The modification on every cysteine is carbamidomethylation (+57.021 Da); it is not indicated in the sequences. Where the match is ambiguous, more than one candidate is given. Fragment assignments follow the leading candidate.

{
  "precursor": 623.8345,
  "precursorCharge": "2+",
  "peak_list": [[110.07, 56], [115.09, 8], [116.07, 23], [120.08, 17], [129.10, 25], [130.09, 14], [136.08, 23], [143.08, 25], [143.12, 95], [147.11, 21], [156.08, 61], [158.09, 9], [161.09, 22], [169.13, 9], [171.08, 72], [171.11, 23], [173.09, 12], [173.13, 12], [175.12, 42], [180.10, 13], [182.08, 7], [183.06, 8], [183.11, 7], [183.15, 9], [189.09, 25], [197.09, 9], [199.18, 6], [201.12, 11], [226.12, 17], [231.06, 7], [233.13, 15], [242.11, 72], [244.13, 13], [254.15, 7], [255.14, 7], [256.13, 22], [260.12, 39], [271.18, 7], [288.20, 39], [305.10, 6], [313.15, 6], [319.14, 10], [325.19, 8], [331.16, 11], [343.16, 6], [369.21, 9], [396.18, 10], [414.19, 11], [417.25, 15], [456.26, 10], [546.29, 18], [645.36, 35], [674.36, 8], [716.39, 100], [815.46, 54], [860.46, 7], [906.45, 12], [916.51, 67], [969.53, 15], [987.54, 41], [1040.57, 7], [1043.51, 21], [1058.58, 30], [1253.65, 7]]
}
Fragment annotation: 115.09 [int. AA-CO] | 143.08 [int. AA] | 143.12 [int. VA-CO] | 158.09 [y1-NH3] | 161.09 [a2] | 171.08 [b2-H2O] | 171.11 [int. VA] | 173.09 [int. TA] | 173.13 [int. TV-CO] | 175.12 [y1] | 183.11 [int. TV-H2O] | 189.09 [b2] | 201.12 [int. TV] | 226.12 [int. TAA-H2O] | 242.11 [b3-H2O] | 244.13 [int. TAA] | 260.12 [b3] | 271.18 [y2-NH3] | 288.20 [y2] | 313.15 [b4-H2O] | 331.16 [b4] | 414.19 [b5-H2O] | 417.25 [y3] | 546.29 [y4] | 645.36 [y5] | 716.39 [y6] | 815.46 [y7] | 916.51 [y8] | 969.53 [y9-H2O] | 987.54 [y9] | 1040.57 [y10-H2O] | 1058.58 [y10]
Peptide matches: {"STAATVAVEELR": "high"}
Formula: C52H91N15O20 | Monoisotopic mass: 1245.6565 Da | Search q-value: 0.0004 | Observed mass: 1245.654 Da | Cleavage: one end was not made by the enzyme | Residues the ladder does not order: S1-T2

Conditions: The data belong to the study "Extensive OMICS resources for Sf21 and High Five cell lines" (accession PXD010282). The study's record names Spodoptera frugiperda and Trichoplusia ni. Conditions of this sample: strain: Sf21; material: cells; extract: tryptic peptides, high pH reversed-phase prefractionated; method: MaxQuant Andromeda peak list, HCD FTMS. enzyme=trypsin. These are deconvoluted peaks, so an ion of higher charge, the precursor included, can appear at its 1+ m/z.